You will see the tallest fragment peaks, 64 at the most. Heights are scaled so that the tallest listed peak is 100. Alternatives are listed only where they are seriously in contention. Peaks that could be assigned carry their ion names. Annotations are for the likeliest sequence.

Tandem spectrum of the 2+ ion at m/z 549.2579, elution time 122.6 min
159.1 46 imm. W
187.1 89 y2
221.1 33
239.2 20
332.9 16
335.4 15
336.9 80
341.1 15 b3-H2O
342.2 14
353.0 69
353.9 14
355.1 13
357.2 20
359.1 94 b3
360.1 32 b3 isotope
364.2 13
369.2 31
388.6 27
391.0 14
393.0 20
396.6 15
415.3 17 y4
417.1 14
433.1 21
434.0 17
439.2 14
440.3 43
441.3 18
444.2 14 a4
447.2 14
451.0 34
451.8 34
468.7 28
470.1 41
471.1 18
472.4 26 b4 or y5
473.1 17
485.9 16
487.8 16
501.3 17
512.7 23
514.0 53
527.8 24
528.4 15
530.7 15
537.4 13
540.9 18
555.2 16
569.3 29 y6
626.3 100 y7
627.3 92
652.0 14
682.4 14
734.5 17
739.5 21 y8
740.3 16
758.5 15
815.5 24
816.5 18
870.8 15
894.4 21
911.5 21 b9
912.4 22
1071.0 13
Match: DGWLGPGPMPA 98%
Modifications: none
Chemical formula: C50H72N12O14S
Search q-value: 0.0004
Protein: Isoform 3 of Ligand-dependent corepressor (LCOR, Q96JN0-3)
Location: 421-431
Organism: Homo sapiens
Neutral mass: 1096.501 Da
Termini: one end was not made by the enzyme
Residues whose order the peaks leave open: D1-W3, P6-G7, P8-M9, P10-A11

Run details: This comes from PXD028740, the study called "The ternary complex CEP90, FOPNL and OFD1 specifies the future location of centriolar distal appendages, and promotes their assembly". Origin (species): Homo sapiens. Experimental condition: strain: HEK293 Flp-In T-REx; material: centrosome-nucleus complexes; extract: streptavidin pull-down (BioID). The protein sample was treated with trypsin for digestion. Instrument: Orbitrap Fusion (fragmentation by CID). The fragment scans are low resolution (about ±0.5 m/z).